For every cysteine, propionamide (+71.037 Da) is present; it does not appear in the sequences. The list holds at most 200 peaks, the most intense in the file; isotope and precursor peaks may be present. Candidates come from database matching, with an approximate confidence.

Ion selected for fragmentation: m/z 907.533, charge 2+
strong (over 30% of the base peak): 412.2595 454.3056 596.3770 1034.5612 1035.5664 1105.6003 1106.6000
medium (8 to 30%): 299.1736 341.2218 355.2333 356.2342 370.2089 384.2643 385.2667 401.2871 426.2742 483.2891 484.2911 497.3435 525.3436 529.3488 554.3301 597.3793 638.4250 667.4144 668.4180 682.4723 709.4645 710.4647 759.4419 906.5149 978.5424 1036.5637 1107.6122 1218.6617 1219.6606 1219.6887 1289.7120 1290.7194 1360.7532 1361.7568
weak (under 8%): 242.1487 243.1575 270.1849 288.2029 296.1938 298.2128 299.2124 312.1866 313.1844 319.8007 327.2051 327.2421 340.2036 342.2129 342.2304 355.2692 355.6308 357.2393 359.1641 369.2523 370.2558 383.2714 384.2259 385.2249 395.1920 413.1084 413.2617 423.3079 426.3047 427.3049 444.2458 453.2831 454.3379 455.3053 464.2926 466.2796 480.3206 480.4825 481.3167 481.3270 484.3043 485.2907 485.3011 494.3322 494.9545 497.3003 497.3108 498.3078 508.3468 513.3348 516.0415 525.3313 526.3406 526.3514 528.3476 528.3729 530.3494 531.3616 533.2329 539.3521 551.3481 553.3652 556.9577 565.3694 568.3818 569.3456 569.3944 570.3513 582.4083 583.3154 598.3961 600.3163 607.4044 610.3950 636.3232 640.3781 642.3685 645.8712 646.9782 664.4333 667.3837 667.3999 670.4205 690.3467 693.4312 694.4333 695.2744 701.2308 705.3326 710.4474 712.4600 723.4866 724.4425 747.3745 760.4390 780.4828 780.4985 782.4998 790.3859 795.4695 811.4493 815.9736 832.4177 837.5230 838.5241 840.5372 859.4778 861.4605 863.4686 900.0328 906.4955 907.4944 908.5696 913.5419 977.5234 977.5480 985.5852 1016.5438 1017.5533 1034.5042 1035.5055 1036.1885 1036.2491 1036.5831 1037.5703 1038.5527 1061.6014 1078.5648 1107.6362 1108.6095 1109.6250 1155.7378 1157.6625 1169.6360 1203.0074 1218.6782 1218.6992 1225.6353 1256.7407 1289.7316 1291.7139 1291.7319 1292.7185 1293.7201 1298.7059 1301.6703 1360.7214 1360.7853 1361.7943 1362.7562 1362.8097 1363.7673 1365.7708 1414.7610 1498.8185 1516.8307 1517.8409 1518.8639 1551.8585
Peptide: AIIGVAAIAGAFTEQILR 99%
Bond coverage: 12 of 17
Protein match: NADP-dependent malic enzyme, mitochondrial (ME3, Q16798)
Location: 410-427
Termini: one end was not made by the enzyme
Fragment ions:
ion	m/z
int(QI)	242.1487
y2	288.2029
b3	298.2128
int(GVAA)	299.1736
int(AIAG)	313.1844
int(AAIA)	327.2051
a4	327.2421
b4	355.2333
b4 isotope	356.2342
y3-NH3	384.2643
y3-NH3 isotope	385.2667
y3	401.2871
a5	426.3047
a5 isotope	427.3049
b5	454.3056
b5 isotope	455.3053
a6	497.3435
b6	525.3436
b6 isotope	526.3514
y4	529.3488
y4 isotope	530.3494
a7	568.3818
b7	596.3770
b7 isotope	597.3793
y5-H2O	640.3781
b8	709.4645
b8 isotope	710.4647
y6	759.4419
y6 isotope	760.4390
b9	780.4985
b10	837.5230
y8	977.5480
y9-H2O	1016.5438
y9-H2O isotope	1017.5533
y9	1034.5612
y9 isotope	1035.5664
y9 2nd isotope	1036.5637
y9 3rd isotope	1037.5703
y10	1105.6003
y10 isotope	1106.6000
y10 2nd isotope	1107.6122
y10 3rd isotope	1108.6095
y11	1218.6992
y12	1289.7120
y12 isotope	1290.7194
y12 2nd isotope	1291.7139
y12 2nd isotope	1291.7319
y13	1360.7532
y13 isotope	1361.7568
y13 2nd isotope	1362.7562
y13 3rd isotope	1363.7673
y15-H2O	1498.8185
y15	1516.8307
y15 isotope	1517.8409

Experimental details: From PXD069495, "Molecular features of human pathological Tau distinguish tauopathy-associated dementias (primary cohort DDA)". The sample analysed here came from Homo sapiens. Recorded for this sample: material: cerebral cortex; clinical group: chronic traumatic encephalopathy; extract: sarkosyl-insoluble fraction. Proteins were digested with trypsin. Run on timsTOF Pro.